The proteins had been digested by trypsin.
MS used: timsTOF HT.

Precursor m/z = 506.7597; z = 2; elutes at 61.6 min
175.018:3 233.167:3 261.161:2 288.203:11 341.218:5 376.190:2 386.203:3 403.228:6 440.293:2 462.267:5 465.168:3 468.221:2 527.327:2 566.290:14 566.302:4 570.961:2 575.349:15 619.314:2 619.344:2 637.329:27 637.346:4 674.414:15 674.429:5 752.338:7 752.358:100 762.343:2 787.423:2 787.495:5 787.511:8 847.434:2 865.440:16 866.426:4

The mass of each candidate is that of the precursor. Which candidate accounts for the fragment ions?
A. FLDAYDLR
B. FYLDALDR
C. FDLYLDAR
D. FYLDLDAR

Answer: A

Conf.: 99%
Ion assignments: 233.17: a2; 261.16: b2; 288.20: y2; 376.19: b3; 386.20: y3-NH3; 403.23: y3; 566.29: y4; 619.31: y5-H2O; 637.33: y5; 752.36: y6; 847.43: y7-H2O; 865.44: y7